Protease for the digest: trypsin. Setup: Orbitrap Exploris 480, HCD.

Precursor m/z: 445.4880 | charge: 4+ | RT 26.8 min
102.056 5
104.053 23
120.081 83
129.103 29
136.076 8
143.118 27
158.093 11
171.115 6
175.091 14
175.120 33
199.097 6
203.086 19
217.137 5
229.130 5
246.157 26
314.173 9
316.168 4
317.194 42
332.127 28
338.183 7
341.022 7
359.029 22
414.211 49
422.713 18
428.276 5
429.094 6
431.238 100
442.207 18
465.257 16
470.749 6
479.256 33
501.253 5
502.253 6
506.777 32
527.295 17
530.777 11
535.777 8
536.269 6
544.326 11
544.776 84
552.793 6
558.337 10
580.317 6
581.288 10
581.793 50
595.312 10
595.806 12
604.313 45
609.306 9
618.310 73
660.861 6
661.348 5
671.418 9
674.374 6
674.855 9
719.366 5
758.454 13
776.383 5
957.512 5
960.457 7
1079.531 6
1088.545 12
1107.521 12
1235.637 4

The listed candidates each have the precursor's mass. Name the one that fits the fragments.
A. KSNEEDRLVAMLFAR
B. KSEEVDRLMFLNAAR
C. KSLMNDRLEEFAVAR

KSEEVDRLMFLNAAR, candidate B.

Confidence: near certain
Peaks accounted for:
imm E	102.056
imm M	104.053
imm F	120.081
y1-NH3	158.093
y1	175.120
y2-NH3	229.130
y2	246.157
y3	317.194
y4-NH3	414.211
b7++	422.713
y4	431.238
b8++	479.256
y5-NH3	527.295
y5	544.326
b9++	544.776
y10-NH3++	595.312
b10-H2O++	609.306
b10++	618.310
b11++	674.855
b8	957.512
b9	1088.545